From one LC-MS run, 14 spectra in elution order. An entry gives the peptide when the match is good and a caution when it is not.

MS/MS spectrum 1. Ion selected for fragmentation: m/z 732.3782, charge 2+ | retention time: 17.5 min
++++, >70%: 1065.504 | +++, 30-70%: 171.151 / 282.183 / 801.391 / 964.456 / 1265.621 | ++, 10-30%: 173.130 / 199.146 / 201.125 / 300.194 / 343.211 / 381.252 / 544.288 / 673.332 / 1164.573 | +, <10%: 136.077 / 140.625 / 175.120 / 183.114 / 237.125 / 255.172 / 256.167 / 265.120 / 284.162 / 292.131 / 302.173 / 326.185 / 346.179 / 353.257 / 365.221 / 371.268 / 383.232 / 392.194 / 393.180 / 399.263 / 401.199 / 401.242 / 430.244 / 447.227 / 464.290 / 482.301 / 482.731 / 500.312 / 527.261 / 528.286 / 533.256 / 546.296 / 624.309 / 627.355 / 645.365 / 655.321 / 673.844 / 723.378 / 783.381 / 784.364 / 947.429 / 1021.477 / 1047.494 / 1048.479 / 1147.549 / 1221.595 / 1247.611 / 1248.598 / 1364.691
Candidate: VVTVTYQENSPAR (secure)
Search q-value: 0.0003 | Taxon: Kuenenia stuttgartiensis | Peptide ends: one end was not made by the enzyme
Assigned peaks: immonium Y = 136.077, a2 = 171.151, internal-VT-CO = 173.130, y1 = 175.120, internal-VT-H2O = 183.114, b2 = 199.146, internal-VT = 201.125, internal-TY-CO = 237.125, internal-TY = 265.120, b3-H2O = 282.183, internal-TVT-H2O = 284.162, internal-YQ = 292.131, b3 = 300.194, internal-TVT = 302.173, y3-NH3 = 326.185, y3 = 343.211, a4 = 371.268, b4-H2O = 381.252, y7-H2O++ = 392.194, internal-TYQ = 393.180, b4 = 399.263, y7++ = 401.199, internal-VTVT = 401.242, y4 = 430.244, b5-H2O = 482.301, y8++ = 482.731, b5 = 500.312, y5-NH3 = 527.261, y9++ = 533.256, y5 = 544.288, y11-H2O++ = 624.309, b6-H2O = 645.365, y6-H2O = 655.321, y6 = 673.332, y12-H2O++ = 673.844, precursor-H2O++ = 723.378, y7-H2O = 783.381, y7-NH3 = 784.364, y7 = 801.391, y8-NH3 = 947.429, y8 = 964.456, y9-H2O = 1047.494, y9-NH3 = 1048.479, y9 = 1065.504, y10-NH3 = 1147.549, y10 = 1164.573, y11-H2O = 1247.611, y11-NH3 = 1248.598, y11 = 1265.621, y12 = 1364.691

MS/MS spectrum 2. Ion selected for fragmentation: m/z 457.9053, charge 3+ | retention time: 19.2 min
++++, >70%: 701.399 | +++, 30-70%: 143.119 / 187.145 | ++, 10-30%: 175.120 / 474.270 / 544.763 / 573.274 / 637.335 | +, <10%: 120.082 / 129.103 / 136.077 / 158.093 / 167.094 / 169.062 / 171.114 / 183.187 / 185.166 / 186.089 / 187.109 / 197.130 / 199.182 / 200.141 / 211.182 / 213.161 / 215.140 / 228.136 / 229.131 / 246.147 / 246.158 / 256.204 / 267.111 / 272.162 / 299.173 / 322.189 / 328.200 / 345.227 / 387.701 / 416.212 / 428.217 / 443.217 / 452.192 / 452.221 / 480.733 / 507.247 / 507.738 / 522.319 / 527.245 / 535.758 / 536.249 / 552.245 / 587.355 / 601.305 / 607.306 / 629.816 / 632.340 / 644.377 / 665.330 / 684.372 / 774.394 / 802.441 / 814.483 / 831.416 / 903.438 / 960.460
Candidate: [+57.0215]-ILGQEHYEVAR (favoured)
Assigned peaks: immonium Y = 136.077, a1 = 143.119, y1-NH3 = 158.093, b1 = 171.114, y1 = 175.120, y2-NH3 = 229.131, y2 = 246.158, a2 = 256.204, internal-LGQ = 299.173, y3-NH3 = 328.200, y3 = 345.227, y6++ = 387.701, internal-LGQE = 428.217, y7-H2O++ = 443.217, internal-GQEH = 452.192, y7++ = 452.221, y4 = 474.270, y8-H2O++ = 507.247, y8-NH3++ = 507.738, y9-H2O++ = 535.758, y9-NH3++ = 536.249, y9++ = 544.763, y10++ = 601.305, y5 = 637.335, y6 = 774.394, y7 = 903.438

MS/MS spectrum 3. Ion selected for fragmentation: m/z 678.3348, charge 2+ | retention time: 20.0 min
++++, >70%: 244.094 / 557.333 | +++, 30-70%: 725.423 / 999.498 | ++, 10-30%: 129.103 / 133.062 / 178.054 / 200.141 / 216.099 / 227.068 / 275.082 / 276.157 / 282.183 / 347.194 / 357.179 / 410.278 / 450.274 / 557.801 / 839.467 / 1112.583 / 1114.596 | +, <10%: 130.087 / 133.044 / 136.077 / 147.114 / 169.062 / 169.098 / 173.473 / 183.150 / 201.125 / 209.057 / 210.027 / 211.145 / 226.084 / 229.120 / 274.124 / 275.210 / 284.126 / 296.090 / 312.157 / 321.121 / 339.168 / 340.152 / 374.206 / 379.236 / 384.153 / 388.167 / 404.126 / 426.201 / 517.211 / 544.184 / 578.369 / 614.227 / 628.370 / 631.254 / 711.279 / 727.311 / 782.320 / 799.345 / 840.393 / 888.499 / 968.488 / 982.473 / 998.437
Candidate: DQLC[+57.0215]NPAPLAKE (secure)
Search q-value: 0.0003 | Taxon: Kuenenia stuttgartiensis | Peptide ends: one end was not made by the enzyme
Assigned peaks: immonium C(cam) = 133.044, internal-PA = 169.098, internal-PL-CO = 183.150, internal-AK = 200.141, internal-PL = 211.145, a2 = 216.099, b2-H2O = 226.084, b2-NH3 = 227.068, b2 = 244.094, internal-LC[+57.0215] = 274.124, internal-C[+57.0215]N = 275.082, y2 = 276.157, internal-APL = 282.183, b3-H2O = 339.168, b3-NH3 = 340.152, y3 = 347.194, b3 = 357.179, internal-PAPL = 379.236, internal-LC[+57.0215]N = 388.167, internal-PLAK = 410.278, internal-PAPLA = 450.274, b4 = 517.211, y5 = 557.333, internal-PAPLAK = 578.369, b5-NH3 = 614.227, y6 = 628.370, b5 = 631.254, b6-NH3 = 711.279, y7 = 725.423, b7-NH3 = 782.320, b7 = 799.345, y8 = 839.467, y9-NH3 = 982.473, y9 = 999.498, y10 = 1112.583

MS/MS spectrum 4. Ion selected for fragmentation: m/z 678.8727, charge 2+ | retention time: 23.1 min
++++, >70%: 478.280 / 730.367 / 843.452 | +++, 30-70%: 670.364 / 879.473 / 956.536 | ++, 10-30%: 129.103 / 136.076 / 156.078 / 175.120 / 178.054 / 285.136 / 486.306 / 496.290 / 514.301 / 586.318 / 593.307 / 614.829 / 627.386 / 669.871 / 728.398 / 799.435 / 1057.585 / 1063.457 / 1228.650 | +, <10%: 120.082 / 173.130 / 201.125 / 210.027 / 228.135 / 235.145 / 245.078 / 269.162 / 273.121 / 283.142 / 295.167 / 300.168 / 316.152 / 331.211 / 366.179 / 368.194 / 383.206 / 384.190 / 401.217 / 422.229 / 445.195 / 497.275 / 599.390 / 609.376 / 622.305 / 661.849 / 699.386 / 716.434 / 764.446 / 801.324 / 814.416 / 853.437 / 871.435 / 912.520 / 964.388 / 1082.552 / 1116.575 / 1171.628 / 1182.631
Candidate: KGNTIIHDFGVR (secure)
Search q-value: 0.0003 | Peptide ends: one end was not made by the enzyme
Assigned peaks: immonium F = 120.082, y1 = 175.120, internal-GNT = 273.121, b3-NH3 = 283.142, b3 = 300.168, y3 = 331.211, internal-IHD = 366.179, b4-H2O = 383.206, b4-NH3 = 384.190, b4 = 401.217, y7++ = 422.229, y4 = 478.280, a5 = 486.306, b5-H2O = 496.290, b5-NH3 = 497.275, b5 = 514.301, y10++ = 586.318, y5 = 593.307, a6 = 599.390, b6-H2O = 609.376, y11++ = 614.829, b6 = 627.386, precursor-H2O++ = 669.871, precursor-NH3++ = 670.364, y6 = 730.367, b7 = 764.446, y7 = 843.452, b8 = 879.473, y8 = 956.536, y9 = 1057.585, y10 = 1171.628, b11 = 1182.631, y11 = 1228.650

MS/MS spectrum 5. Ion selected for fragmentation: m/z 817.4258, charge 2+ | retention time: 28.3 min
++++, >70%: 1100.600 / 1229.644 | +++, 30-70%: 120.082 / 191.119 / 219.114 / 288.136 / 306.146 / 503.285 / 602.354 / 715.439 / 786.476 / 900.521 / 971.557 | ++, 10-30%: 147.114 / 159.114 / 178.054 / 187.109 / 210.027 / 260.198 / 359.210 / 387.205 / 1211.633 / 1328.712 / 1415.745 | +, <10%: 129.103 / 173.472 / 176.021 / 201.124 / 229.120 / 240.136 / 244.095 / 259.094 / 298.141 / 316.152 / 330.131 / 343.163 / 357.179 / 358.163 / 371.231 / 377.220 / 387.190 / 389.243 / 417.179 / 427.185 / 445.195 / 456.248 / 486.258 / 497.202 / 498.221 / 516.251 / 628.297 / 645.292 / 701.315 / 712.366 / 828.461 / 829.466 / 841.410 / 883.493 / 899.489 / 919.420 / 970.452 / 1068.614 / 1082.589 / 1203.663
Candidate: FASVEEANALVNEIK (secure)
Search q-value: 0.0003 | Taxon: Kuenenia stuttgartiensis | Peptide ends: one end was not made by the enzyme
Assigned peaks: immonium F = 120.082, y1-H2O = 129.103, y1 = 147.114, internal-SV-CO = 159.114, internal-SV = 187.109, a2 = 191.119, internal-VE-CO = 201.124, b2 = 219.114, internal-VE = 229.120, internal-NE = 244.095, internal-EE = 259.094, y2 = 260.198, b3-H2O = 288.136, internal-SVE-H2O = 298.141, b3 = 306.146, internal-SVE = 316.152, internal-EEA = 330.131, internal-VNE = 343.163, internal-NEI = 357.179, internal-VEE = 358.163, y3-H2O = 371.231, internal-ASVE = 387.190, b4-H2O = 387.205, y3 = 389.243, internal-SVEE = 445.195, internal-LVNE = 456.248, y4-NH3 = 486.258, y4 = 503.285, b5-H2O = 516.251, y5 = 602.354, b6-H2O = 645.292, y6 = 715.439, y7 = 786.476, y8-NH3 = 883.493, y8 = 900.521, b9 = 919.420, y9 = 971.557, y10-H2O = 1082.589, y10 = 1100.600, y11-H2O = 1211.633, y11 = 1229.644, y12 = 1328.712, y13 = 1415.745

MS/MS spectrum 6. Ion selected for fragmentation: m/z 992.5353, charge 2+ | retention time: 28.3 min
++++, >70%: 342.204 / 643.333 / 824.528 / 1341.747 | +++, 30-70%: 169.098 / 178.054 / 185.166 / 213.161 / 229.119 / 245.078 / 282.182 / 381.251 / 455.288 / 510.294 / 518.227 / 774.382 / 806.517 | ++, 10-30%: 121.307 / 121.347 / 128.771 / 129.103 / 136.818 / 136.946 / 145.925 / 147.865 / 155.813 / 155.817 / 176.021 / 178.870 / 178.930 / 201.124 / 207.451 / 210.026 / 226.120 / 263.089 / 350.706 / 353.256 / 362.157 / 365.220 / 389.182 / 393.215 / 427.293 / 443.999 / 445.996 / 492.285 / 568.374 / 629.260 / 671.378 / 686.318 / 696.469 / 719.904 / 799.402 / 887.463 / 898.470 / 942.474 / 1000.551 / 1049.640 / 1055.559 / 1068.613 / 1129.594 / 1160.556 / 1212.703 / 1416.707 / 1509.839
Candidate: LVEILKQPQYEPALVED (secure)
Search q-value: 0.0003 | Taxon: Kuenenia stuttgartiensis | Peptide ends: one end was not made by the enzyme
Assigned peaks: internal-PA = 169.098, a2 = 185.166, internal-VE-CO = 201.124, b2 = 213.161, internal-QP = 226.120, internal-VE = 229.119, y2-H2O = 245.078, y2 = 263.089, internal-PAL = 282.182, b3 = 342.204, y3 = 362.157, internal-PALV = 381.251, internal-PQY = 389.182, a4 = 427.293, b4 = 455.288, internal-PALVE = 510.294, internal-PQYE = 518.227, b5 = 568.374, y6 = 643.333, b11++ = 671.378, internal-PQYEPA = 686.318, b6 = 696.469, b12++ = 719.904, b7-H2O = 806.517, b7 = 824.528, b9 = 1049.640, y10 = 1160.556, b10 = 1212.703, b11 = 1341.747, y12 = 1416.707, b13 = 1509.839

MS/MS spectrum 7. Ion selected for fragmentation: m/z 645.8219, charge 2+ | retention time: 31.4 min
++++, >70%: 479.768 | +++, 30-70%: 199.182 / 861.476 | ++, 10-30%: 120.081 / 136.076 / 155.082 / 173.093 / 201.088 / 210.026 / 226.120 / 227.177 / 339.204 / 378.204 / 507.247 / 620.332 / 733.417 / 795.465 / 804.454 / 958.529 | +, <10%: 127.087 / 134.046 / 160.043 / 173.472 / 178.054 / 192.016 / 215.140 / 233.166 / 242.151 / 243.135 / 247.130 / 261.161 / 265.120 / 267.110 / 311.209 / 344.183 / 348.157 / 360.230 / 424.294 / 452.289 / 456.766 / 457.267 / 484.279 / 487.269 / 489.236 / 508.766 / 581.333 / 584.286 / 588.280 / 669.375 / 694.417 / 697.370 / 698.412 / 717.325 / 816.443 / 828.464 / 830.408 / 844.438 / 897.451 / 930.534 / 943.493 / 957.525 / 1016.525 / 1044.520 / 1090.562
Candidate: AEFLLEHGFLD (secure)
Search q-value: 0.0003 | Taxon: Kuenenia stuttgartiensis | Peptide ends: one end was not made by the enzyme
Assigned peaks: immonium F = 120.081, y1 = 134.046, a2 = 173.093, b2 = 201.088, y2 = 247.130, b3 = 348.157, y5 = 588.280, y6 = 717.325, y7 = 830.408, b8 = 897.451, y8 = 943.493, a9 = 1016.525, b9 = 1044.520, y9 = 1090.562

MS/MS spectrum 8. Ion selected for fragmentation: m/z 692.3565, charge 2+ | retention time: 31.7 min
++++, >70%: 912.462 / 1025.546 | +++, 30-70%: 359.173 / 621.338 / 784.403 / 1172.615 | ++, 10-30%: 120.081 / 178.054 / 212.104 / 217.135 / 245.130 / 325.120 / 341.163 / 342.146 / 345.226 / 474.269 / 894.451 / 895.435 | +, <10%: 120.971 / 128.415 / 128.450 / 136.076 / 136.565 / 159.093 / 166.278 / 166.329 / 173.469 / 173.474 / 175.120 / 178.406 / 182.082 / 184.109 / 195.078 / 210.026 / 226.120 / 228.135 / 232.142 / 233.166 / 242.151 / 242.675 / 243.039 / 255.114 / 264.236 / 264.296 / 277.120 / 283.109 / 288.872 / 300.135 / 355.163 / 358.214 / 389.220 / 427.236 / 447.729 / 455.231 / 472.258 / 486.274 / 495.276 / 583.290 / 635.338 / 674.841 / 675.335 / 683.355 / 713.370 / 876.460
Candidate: NPFIQYFEIGR (secure)
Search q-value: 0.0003 | Taxon: Kuenenia stuttgartiensis | Peptide ends: one end was not made by the enzyme
Assigned peaks: immonium F = 120.081, immonium Y = 136.076, y1 = 175.120, a2 = 184.109, b2-NH3 = 195.078, b2 = 212.104, internal-PF-CO = 217.135, y2 = 232.142, internal-IQ = 242.151, internal-PF = 245.130, internal-FE = 277.120, b3-H2O = 341.163, b3-NH3 = 342.146, y3 = 345.226, internal-PFI = 358.214, b3 = 359.173, internal-FIQ = 389.220, y7-H2O++ = 447.729, b4-NH3 = 455.231, b4 = 472.258, y4 = 474.269, internal-PFIQ = 486.274, b5-NH3 = 583.290, y5 = 621.338, y10++ = 635.338, precursor-H2O++ = 683.355, y6 = 784.403, y7-H2O = 894.451, y7-NH3 = 895.435, y7 = 912.462, y8 = 1025.546, y9 = 1172.615

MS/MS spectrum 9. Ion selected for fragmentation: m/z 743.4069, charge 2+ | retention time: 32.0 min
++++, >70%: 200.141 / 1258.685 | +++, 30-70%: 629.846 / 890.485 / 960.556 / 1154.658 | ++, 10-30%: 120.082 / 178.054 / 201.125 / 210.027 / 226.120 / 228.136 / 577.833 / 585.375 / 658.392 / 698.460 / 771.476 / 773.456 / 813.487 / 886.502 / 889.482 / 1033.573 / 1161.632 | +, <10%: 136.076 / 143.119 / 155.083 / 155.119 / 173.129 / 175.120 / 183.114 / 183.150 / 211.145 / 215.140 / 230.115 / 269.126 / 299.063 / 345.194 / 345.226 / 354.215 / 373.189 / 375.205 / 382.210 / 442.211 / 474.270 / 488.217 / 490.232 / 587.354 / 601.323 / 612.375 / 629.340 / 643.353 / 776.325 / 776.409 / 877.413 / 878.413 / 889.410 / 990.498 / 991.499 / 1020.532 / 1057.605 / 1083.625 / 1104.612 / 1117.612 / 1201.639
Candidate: SIMPGNIGELLSVR (favoured)
Assigned peaks: a2 = 173.129, y1 = 175.120, b2-H2O = 183.114, b2 = 201.125, y11++ = 577.833, y12++ = 643.353, y7 = 773.456, y10 = 1057.605, y11 = 1154.658

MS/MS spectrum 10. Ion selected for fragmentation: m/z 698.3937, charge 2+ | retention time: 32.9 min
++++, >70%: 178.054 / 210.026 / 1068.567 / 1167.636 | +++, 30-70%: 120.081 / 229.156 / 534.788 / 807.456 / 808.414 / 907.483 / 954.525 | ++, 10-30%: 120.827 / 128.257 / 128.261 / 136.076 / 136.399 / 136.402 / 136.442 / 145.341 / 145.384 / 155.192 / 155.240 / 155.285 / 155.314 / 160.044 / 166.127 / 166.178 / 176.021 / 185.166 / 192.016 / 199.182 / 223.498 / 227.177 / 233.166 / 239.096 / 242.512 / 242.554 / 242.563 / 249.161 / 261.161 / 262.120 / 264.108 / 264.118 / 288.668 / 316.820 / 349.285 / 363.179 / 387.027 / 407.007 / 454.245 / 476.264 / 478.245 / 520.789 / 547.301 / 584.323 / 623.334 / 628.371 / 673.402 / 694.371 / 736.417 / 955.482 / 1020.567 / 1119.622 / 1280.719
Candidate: LFPHQIAFNVLP (secure)
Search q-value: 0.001 | Taxon: Kuenenia stuttgartiensis | Peptide ends: one end was not made by the enzyme
Assigned peaks: immonium F = 120.081, y2 = 229.156, a2 = 233.166, b2 = 261.161, internal-PHQ = 363.179, internal-PHQI = 476.264, b9++ = 534.788, internal-PHQIA = 547.301, b10++ = 584.323, b5 = 623.334, internal-PHQIAF = 694.371, b6 = 736.417, b7 = 807.456, b8 = 954.525, b9 = 1068.567, b10 = 1167.636, b11 = 1280.719

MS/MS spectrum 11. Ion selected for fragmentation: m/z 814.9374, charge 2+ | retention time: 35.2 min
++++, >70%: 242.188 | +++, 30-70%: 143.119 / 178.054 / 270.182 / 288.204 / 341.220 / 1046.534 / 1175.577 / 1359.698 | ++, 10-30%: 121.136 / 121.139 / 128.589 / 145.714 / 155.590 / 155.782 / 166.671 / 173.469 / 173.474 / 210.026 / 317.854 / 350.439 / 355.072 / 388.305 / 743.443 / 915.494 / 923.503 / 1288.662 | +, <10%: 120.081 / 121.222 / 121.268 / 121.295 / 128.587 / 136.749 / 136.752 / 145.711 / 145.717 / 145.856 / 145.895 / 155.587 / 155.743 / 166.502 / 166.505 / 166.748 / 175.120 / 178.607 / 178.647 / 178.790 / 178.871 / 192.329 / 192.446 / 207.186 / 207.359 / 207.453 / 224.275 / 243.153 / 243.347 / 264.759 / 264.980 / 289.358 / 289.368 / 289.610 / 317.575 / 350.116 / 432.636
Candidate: [+57.0215]-LVAIEMGDLINDLR (uncertain)
Assigned peaks: a1 = 143.119, y1 = 175.120, a2 = 242.188, b2 = 270.182, y2 = 288.204, b3 = 341.220, y6 = 743.443, y8 = 915.494, y9 = 1046.534, y10 = 1175.577, y11 = 1288.662, y12 = 1359.698

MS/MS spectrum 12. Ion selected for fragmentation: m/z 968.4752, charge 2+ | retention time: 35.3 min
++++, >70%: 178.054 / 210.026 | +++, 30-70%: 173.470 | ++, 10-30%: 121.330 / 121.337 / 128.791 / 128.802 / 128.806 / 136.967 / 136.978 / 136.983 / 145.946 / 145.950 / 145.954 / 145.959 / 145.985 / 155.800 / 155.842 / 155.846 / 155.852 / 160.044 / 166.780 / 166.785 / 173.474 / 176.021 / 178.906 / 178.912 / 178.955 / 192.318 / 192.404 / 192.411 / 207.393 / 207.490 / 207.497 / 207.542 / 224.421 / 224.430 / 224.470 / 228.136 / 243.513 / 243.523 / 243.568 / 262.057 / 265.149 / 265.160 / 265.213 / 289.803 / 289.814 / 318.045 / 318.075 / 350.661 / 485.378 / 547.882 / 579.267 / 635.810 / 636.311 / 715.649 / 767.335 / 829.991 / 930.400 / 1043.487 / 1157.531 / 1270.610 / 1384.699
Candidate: ESHADLNYLNLLTTNAF (uncertain)
Assigned peaks: b10++ = 579.267, b11++ = 635.810, b11++ 13C = 636.311, b7 = 767.335, b8 = 930.400, b9 = 1043.487, b10 = 1157.531, b11 = 1270.610

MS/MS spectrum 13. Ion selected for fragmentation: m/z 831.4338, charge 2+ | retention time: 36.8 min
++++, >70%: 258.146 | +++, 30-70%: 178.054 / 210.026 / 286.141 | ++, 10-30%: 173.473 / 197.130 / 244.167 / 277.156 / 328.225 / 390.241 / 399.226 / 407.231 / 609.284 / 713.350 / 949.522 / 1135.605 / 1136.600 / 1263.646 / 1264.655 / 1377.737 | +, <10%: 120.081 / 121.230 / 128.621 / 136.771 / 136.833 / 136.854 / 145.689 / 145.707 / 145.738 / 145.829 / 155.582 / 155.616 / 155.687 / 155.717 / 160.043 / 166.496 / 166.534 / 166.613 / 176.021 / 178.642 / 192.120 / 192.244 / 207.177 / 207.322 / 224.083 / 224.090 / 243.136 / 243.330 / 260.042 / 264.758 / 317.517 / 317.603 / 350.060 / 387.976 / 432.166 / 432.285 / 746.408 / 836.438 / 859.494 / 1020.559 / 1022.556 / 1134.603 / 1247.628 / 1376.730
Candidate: [+57.0215]-DLLENALNMAIYPK (favoured)
Assigned peaks: y2 = 244.167, a2 = 258.146, b2 = 286.141, b3 = 399.226, y3 = 407.231, b6 = 713.350, y7 = 836.438, y8 = 949.522, y9 = 1020.559, y10 = 1134.603, y10 13C = 1135.605, y10 13C2 = 1136.600, y11 = 1263.646, y12 = 1376.730

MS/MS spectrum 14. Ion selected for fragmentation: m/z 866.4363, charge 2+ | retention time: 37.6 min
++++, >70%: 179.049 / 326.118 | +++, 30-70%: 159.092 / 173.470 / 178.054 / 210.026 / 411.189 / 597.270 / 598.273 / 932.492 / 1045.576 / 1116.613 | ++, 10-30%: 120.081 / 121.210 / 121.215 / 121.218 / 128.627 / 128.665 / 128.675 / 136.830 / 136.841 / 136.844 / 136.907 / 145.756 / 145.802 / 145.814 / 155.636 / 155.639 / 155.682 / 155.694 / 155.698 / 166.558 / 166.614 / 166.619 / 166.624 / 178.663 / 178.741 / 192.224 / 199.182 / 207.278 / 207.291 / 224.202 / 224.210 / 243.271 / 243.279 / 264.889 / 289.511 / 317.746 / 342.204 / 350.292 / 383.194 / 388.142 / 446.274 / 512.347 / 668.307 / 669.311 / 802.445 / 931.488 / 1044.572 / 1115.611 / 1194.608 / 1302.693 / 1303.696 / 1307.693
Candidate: IIDIEKDFYGLVFC[+57.0215] (favoured)
Assigned peaks: immonium F = 120.081, y1 = 179.049, a2 = 199.182, y2 = 326.118, b3 = 342.204, b10 = 1194.608, b11 = 1307.693

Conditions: The analysed material came from Candidatus Kuenenia stuttgartensis. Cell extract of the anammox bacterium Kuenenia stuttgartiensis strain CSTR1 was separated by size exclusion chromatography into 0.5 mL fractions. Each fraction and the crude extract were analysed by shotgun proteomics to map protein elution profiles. Conditions of this sample: run type: fraction series; strain: CSTR1; material: cell extract; extract: size exclusion fraction F3 (0.5 mL); fraction: F3. The digesting enzyme was trypsin. Peptides were fragmented with HCD and the spectra were recorded on Orbitrap Fusion.